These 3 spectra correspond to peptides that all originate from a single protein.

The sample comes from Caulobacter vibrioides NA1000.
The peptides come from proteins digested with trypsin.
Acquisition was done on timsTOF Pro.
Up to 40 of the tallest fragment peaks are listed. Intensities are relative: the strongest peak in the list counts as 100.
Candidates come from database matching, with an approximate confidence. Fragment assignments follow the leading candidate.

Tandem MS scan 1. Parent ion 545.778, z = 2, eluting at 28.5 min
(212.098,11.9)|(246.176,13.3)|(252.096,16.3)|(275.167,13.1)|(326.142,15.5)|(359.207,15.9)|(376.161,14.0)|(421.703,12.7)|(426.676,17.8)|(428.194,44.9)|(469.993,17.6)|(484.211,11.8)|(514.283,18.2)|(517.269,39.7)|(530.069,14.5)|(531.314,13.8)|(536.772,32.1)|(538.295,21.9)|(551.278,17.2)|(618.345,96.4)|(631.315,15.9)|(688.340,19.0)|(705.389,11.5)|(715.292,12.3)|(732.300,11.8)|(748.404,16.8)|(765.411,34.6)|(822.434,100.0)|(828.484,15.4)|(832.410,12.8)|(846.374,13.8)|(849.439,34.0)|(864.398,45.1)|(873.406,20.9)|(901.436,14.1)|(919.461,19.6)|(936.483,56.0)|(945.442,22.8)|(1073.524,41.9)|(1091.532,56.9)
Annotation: {"y2 +VK": 246.176, "y5 +GDL": 531.314, "y6 +S": 618.345, "y7 +F": 765.411, "y8 +G": 822.434, "y9 +N": 936.483, "y10++ +P": 517.269, "b4": 326.142, "b8": 732.300, "y5-NH3": 514.283, "y9-NH3": 919.461, "b3-NH3": 252.096, "p-H2O++": 536.772}
First choice: GPNGFSGDLVK
Conf.: 0.99

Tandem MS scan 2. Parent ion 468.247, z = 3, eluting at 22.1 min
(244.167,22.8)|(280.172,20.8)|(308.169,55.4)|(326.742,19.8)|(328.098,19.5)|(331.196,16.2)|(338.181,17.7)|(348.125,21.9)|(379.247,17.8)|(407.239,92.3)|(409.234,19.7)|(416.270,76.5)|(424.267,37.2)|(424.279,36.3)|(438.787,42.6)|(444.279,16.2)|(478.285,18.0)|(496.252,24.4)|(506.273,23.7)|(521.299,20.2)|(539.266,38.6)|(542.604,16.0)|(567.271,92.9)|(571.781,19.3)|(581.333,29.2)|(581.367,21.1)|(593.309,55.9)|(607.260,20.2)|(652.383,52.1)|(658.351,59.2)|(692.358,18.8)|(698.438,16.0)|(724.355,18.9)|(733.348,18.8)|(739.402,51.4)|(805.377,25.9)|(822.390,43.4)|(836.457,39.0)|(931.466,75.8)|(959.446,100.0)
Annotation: {"y2 +PK": 244.167, "y3 +S": 331.196, "y4 +I": 444.279, "y5 +H": 581.333, "y6 +A": 652.383, "y7 +S": 739.402, "y8 +P": 836.457, "b3 +HGL": 308.169, "b4 +V": 407.239, "b5 +C(cam)": 567.271, "b8 +PSA": 822.390, "b9 +H": 959.446, "y10-H2O++": 539.266, "b7-H2O": 733.348, "a3": 280.172, "HIS internal": 338.181, "PSAHI internal": 506.273}
First choice: HGLVC(cam)PSAHISPK
Conf.: 0.99

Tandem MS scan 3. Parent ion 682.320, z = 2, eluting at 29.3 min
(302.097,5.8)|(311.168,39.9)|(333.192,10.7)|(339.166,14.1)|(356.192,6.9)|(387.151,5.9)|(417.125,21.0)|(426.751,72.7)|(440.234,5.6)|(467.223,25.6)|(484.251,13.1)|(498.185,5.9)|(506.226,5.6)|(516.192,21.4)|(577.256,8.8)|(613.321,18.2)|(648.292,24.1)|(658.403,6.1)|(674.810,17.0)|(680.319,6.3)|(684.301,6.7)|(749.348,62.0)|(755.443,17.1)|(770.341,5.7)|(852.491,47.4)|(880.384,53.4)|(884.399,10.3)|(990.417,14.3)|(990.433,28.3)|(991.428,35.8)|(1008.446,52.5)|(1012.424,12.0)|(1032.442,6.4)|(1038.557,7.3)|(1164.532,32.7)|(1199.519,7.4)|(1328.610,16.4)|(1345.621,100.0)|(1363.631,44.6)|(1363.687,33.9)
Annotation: {"y2 +WK": 333.192, "y4 +DE": 577.256, "y5 +A": 648.292, "y6 +T": 749.348, "y7 +M": 880.384, "y8 +Q": 1008.446, "y10 +GV": 1164.532, "b4": 356.192, "b5 +Q": 484.251, "y8-H2O": 990.433, "b4-NH3": 339.166, "b5-NH3": 467.223, "b8-NH3": 770.341, "b9-H2O": 884.399, "b11-H2O": 1199.519, "p": 1363.631}
First choice: QAGVQMTADEWK
Conf.: 0.99

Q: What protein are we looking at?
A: Xylose isomerase family protein (CCNA_01701, A0A0H3C817).

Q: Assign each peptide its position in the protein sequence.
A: HGLVCPSAHISPK (106-118), GPNGFSGDLVK (119-129), QAGVQMTADEWK (160-171).

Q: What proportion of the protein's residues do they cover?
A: covered=36; length=328 residues; coverage=11%